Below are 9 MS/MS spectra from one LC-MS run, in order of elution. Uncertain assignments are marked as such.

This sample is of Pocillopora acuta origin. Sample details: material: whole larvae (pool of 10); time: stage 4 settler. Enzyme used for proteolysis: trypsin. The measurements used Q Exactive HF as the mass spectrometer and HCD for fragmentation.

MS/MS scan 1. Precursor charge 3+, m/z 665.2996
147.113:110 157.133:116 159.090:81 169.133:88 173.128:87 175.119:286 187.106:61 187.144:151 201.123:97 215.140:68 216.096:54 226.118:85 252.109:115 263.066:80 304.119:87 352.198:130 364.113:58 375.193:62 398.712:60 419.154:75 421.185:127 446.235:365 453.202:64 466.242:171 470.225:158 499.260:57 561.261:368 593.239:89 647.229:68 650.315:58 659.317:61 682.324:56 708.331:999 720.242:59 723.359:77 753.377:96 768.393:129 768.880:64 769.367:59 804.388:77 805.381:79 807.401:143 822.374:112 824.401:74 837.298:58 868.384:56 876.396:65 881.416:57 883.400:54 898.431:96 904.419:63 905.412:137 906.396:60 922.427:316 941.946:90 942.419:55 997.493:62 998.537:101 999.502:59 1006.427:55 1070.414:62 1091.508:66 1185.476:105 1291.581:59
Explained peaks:
y6	708.331
y5	561.261
y4	446.235
y8	922.427
y1	175.119
b4	466.242
a2	187.144
y7	807.401
b9-H2O	905.412
b3	352.198
int HN	252.109
b8	822.374
b11	1185.476
b11++	593.239
b2	215.140
b9-H2O++	453.202
y8-H2O	904.419
y3	375.193
b9-NH3	906.396
b6	650.315
Ranking:
1. TIHNPSGDTM(+15.99)DVFDAAER at M+2 | 99%

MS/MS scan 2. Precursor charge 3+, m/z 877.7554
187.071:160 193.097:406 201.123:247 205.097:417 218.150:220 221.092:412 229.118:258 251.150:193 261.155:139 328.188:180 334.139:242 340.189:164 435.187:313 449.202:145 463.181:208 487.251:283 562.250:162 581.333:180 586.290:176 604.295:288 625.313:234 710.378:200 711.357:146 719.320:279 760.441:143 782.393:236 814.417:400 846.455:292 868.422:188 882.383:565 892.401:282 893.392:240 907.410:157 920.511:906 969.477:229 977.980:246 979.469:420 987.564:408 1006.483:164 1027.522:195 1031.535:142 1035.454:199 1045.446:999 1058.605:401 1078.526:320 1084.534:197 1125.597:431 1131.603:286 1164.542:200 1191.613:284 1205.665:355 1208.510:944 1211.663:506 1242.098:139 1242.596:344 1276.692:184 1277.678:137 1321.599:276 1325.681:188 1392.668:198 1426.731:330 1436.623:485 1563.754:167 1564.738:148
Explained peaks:
y8	920.511
b2	205.097
b21++	1242.596
y12	1426.731
a4	435.187
int PLEYT	604.295
y2-NH3	201.123
y16++	977.980
b3	334.139
y13++	782.393
y16-NH3++	969.477
y2	218.150
b4	463.181
y6	710.378
y18++	1084.534
y17++	1027.522
y11	1325.681
y5	581.333
int VEV	328.188
y13	1563.754
int PLE	340.189
y9-NH3	1031.535
y21++	1242.098
Ranking:
1. FGEENVEVYHTNYQPLEYTVAK at M+1 | 99%

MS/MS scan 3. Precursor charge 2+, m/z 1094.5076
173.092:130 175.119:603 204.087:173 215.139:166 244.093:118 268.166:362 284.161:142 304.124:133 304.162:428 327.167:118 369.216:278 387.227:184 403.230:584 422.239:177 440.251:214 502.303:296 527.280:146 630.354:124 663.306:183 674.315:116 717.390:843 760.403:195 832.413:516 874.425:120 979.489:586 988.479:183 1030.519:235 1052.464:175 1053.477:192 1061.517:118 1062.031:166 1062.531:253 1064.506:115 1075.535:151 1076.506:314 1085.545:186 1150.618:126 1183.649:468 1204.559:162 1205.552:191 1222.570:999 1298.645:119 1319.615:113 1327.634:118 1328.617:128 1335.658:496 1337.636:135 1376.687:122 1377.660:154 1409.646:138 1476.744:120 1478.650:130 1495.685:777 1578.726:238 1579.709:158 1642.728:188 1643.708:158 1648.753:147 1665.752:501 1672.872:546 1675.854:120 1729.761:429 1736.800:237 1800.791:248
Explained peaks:
y10	1222.570
y6	717.390
y12	1495.685
y1	175.119
y8	979.489
y3	403.230
y7	832.413
y14-CH4SO	1665.752
y11	1335.658
y14	1729.761
y2	304.162
b3-H2O	268.166
y9-NH3	1076.506
y4	502.303
b4-H2O	369.216
y15	1800.791
y13-CH4SO	1578.726
y15-CH4SO	1736.800
b5-H2O	440.251
y10-NH3	1205.552
y13	1642.728
b4	387.227
int TL	215.139
y10-H2O	1204.559
b6-H2O	527.280
y12-NH3	1478.650
b2	173.092
y5	630.354
int EN	244.093
b7-H2O	674.315
Ranking:
1. ATLTASM(+15.99)C(+57.02)LENFDSQVVER at M+1 | 99%

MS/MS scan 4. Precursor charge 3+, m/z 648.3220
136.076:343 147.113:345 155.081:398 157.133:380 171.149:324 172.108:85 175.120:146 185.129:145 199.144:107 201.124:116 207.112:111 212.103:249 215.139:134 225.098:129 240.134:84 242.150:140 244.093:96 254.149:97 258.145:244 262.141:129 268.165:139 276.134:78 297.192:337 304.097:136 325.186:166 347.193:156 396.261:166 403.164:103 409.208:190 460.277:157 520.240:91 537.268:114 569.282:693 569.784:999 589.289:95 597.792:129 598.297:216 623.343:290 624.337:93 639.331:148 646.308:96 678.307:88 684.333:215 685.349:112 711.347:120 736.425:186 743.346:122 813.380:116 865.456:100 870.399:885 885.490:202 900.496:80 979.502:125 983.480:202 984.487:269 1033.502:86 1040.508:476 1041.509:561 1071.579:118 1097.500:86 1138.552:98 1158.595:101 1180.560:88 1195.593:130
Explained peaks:
y1	147.113
imm(Y)	136.076
y5	623.343
b2	258.145
y10-H2O++	598.297
y6	736.425
y4	460.277
y3	347.193
y10-H2O	1195.593
y8	979.502
b2-H2O	240.134
Ranking:
1. EKDNELSFNELYLAEK at M+1 | 98%

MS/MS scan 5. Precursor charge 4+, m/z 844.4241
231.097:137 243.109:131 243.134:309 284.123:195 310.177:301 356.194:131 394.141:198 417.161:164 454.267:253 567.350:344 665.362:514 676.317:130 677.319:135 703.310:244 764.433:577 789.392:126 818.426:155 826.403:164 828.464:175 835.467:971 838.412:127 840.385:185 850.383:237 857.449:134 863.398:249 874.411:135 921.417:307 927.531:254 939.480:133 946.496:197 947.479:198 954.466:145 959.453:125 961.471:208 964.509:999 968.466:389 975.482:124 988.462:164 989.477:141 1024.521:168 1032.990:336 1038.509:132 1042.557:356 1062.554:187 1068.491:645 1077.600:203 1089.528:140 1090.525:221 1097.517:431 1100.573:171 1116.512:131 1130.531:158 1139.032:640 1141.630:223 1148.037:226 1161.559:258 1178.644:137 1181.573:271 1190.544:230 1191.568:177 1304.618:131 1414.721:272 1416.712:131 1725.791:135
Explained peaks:
y8	964.509
y7	835.467
b20-H2O++	1139.032
y6	764.433
y5	665.362
b19++	1097.517
b17++	968.466
b18++	1032.990
int IE	243.134
y2	310.177
b10	1161.559
b15++	863.398
b20++	1148.037
b9	1090.525
y9	1077.600
y8-NH3	947.479
y8-H2O	946.496
b3-H2O	284.123
b7	840.385
b4	417.161
y10	1178.644
int ET	231.097
b6	677.319
b15	1725.791
int NQL	356.194
b23++	1304.618
int NQ	243.109
b17-H2O++	959.453
Ranking:
1. DSVDLFYLHAPDHNTPIEETLEAVNQLYK at M+3 | 99%

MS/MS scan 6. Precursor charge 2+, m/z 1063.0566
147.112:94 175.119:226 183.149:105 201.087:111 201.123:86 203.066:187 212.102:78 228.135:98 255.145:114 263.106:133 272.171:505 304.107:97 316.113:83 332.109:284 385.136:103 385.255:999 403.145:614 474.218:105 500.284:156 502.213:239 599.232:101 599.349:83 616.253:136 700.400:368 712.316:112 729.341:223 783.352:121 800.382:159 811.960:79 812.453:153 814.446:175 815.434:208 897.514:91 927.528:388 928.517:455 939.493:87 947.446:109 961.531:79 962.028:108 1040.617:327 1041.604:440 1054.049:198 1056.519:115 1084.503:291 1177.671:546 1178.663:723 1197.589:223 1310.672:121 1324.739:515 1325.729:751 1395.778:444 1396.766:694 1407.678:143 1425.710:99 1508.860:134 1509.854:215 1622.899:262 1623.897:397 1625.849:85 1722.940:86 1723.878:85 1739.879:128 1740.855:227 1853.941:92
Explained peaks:
y3	385.255
y11	1325.729
y10	1178.663
y12	1396.766
b4	403.145
y2	272.171
y8	928.517
y9	1041.604
y14	1623.897
y6	700.400
b10	1084.503
b3	332.109
b5	502.213
b16	1740.855
y1	175.119
b7	729.341
b11	1197.589
y13	1509.854
y7	815.434
p-H2O++	1054.049
b2	203.066
b8	800.382
y4	500.284
y14++	812.453
b13-H2O	1407.678
b6	616.253
b12	1310.672
b8-NH3	783.352
a10	1056.519
y2-NH3	255.145
b7-NH3	712.316
int EA	201.087
b9	947.446
y17++	962.028
a5	474.218
b4-H2O	385.136
b6-NH3	599.232
b13	1425.710
int NL	228.135
b17	1853.941
y16++	897.514
y15	1722.940
int TV	201.123
b15	1625.849
y5	599.349
int DEA	316.113
Ranking:
1. SDEAVNLAFHILN(+0.98)TVDIPR | 85%
2. SDEAVNLAFHILNTVDIPR at M+1 | 15%
A deamidated peptide is hard to tell from a heavier isotope of the unmodified one.

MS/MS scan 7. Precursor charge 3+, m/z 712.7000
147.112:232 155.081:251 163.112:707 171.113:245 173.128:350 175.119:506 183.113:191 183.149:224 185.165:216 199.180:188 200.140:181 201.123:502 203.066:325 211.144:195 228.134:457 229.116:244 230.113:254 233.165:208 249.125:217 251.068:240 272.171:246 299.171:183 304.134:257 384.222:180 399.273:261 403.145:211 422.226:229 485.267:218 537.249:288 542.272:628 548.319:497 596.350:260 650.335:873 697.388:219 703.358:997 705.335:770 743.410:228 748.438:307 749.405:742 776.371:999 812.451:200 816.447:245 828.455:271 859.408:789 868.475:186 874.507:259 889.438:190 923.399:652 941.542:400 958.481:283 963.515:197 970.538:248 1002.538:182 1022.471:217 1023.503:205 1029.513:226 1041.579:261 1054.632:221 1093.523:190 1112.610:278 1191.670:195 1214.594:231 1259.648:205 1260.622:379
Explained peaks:
y6	776.371
y7-CH4SO	859.408
y5	705.335
y7	923.399
y4	542.272
y1	175.119
int LGG	228.134
y8-CH4SO	958.481
b13	1112.610
b12	1041.579
b7	596.350
b2	155.081
b11	970.538
y12-CH4SO	1214.594
b8	743.410
y9-CH4SO	1029.513
y8	1022.471
y9	1093.523
int LGGA	299.171
Ranking:
1. GPSGIALFLGGAAVM(+15.99)AYGFYR at M+2 | 99%

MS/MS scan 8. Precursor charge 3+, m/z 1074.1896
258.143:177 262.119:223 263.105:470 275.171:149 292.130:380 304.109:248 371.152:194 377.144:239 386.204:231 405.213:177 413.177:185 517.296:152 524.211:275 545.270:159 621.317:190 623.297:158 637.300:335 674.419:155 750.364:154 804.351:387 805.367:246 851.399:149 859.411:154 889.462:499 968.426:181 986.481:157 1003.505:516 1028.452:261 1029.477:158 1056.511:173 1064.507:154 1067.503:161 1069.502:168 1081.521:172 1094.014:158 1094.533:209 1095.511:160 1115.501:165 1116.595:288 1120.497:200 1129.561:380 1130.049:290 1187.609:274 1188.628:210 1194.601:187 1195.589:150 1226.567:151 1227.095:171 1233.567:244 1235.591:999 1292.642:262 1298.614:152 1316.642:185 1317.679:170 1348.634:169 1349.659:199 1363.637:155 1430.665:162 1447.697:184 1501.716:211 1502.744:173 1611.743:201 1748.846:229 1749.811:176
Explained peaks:
y21++	1235.591
y19++	1129.561
b5	637.300
b4	524.211
b3	377.144
b2	262.119
y13	1611.743
y5	621.317
y21-NH3++	1227.095
y18++	1094.014
y11	1363.637
y21-H2O++	1226.567
Ranking:
1. NFDFLIPDAPELVHTFLEQEQDASC(+57.02)KR at M+1 | 90%
Probably mixed in: GYALVEYETFKEAEAAMEALNGSDLLEQK (3+), giving y2 275.171, b3 292.130, b4 405.213, y4 517.296, y8 889.462, y9 1003.505, y10 1116.595, b13 1501.716

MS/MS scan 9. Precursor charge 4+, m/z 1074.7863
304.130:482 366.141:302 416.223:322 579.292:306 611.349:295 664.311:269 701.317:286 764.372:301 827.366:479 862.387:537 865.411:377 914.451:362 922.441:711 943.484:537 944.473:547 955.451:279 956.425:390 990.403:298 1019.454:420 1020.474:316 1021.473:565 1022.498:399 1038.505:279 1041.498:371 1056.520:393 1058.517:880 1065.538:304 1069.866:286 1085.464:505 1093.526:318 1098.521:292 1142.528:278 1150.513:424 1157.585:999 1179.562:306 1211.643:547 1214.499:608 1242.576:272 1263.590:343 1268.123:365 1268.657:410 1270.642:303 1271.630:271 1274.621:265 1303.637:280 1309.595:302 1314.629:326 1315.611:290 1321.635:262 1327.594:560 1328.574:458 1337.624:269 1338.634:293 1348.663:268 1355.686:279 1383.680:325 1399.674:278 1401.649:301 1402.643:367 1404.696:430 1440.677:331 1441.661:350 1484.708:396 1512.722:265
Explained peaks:
b11	1157.585
b10	1058.517
y9	1214.499
y10	1327.594
b8	862.387
y8	1085.464
y6	827.366
y7	956.425
b10-NH3	1041.498
y10-CH4SO	1263.590
y11	1440.677
y23++	1383.680
b12	1270.642
y10-H2O	1309.595
y15++	955.451
y5	664.311
Ranking:
1. FPSLNTSDPVVISGLADNVEEAKDQLLLLEEEYM(+15.99)QDVR at M+3 | 60%
2. FPSLNTSDPVVISGLADN(+0.98)VEEAKDQLLLLEEEYM(+15.99)QDVR at M+2 | 20%
A deamidated peptide is hard to tell from a heavier isotope of the unmodified one.